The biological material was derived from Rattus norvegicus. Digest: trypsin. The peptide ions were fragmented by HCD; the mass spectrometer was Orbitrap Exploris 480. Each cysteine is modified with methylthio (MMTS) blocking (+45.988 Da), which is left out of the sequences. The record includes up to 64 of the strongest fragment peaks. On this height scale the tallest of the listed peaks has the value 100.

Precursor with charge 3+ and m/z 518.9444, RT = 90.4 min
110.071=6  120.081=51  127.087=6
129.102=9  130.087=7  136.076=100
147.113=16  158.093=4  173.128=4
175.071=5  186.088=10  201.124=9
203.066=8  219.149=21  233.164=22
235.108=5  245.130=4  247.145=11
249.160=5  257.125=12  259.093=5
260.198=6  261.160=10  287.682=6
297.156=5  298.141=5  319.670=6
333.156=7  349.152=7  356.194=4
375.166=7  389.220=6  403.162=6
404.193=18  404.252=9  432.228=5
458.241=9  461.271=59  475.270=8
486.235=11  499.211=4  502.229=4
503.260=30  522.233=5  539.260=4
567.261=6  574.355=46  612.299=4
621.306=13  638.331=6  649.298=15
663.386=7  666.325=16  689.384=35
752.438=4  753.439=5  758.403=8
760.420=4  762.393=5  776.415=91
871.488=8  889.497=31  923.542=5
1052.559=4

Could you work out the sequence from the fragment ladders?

Neutral mass 1553.811 Da (precursor m/z 518.9444, 3+).

We read the y series from the C-terminus, starting from water plus a proton (19.018):
y1 147.113: +128.095 = K
y2 260.198: +113.085 = L/I
y4 404.252: +144.054 = possibly G + S (order not shown)
y5 461.271: +57.019 = G
y6 574.355: +113.084 = L/I
y7 689.384: +115.029 = D
y8 776.415: +87.031 = S
y9 889.497: +113.082 = L/I
y10 1052.559: +163.062 = Y
Taking the last y ion from MH+ leaves 502.26 = a stretch that the mass alone does not identify

b ladder as read from the N-terminus, with a proton (1.007) as the base:
b2 247.145: +246.138 = possibly F + V (order not shown)
b4 432.228: +185.083 = possibly A + N, or G + Q (order not shown)
b5 503.260: +71.032 = A
b6 666.325: +163.065 = Y

These steps get as far as [246.138][185.083]AYLSDLG[144.054]LK, leaving the gaps open. L stands for leucine or isoleucine, which have the same mass.

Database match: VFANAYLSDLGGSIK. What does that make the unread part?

The gap of 246.138 is VF, calculated 246.137.
The gap of 185.083 is AN, calculated 185.080.
The gap of 144.054 is GS, calculated 144.053.
Total: 1553.809 Da calculated, 1553.811 Da from the precursor.

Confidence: 99%
Matched peaks:
120.081 immonium F
129.102 y1-H2O
130.087 y1-NH3
136.076 immonium Y
147.113 y1
158.093 AN-CO internal
173.128 LS-CO internal
175.071 SD-CO internal
186.088 AN internal
201.124 LS internal
203.066 SD internal
219.149 a2
235.108 AY internal
247.145 b2
257.125 ANA internal
260.198 y2
287.682 y6++
333.156 FAN internal
349.152 NAY internal
404.193 FANA internal
404.252 y4
432.228 b4
461.271 y5
475.270 a5
486.235 b5-NH3
503.260 b5
574.355 y6
638.331 a6
649.298 b6-NH3
666.325 b6
689.384 y7
758.403 y8-H2O
762.393 b7-NH3
776.415 y8
871.488 y9-H2O
889.497 y9
1052.559 y10